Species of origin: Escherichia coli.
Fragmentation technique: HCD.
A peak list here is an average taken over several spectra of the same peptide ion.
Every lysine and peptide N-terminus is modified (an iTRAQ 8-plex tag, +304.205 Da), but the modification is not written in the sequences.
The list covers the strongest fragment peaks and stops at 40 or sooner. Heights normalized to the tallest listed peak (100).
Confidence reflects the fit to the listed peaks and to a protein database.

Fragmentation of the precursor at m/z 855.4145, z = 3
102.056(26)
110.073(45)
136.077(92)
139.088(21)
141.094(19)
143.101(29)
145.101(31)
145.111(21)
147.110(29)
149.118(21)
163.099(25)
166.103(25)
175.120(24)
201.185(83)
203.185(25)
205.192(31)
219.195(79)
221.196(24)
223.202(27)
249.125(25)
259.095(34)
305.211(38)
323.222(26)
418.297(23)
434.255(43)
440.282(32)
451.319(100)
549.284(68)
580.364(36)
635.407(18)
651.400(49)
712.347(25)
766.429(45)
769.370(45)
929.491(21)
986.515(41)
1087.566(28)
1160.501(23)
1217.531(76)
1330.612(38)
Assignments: 451.319 y_1 +K; 580.364 y_2 +E; 651.400 y_3 +A; 766.429 y_4 +D; 929.491 y_5 +Y; 986.515 y_6 +G; 1087.566 y_7 +T; 434.255 b_1 +E; 549.284 b_2 +D; 712.347 b_3 +Y; 769.370 b_4 +G; 1160.501 b_7 +FED; 1217.531 b_8 +G; 1330.612 b_9 +L; 249.125 FT internal; 102.056 E immonium; 136.077 Y immonium; 305.211 cleaved tag
Likeliest peptide: EDYGFEDGLFTGYDAEK
How sure: firm
Other contenders: nothing close
Chemical formula: C102[13C]14H166N24[15N]2O39
Monoisotopic mass: 2563.2216 Da
Share of listed intensity explained: 54%
Bond coverage: 14 of 16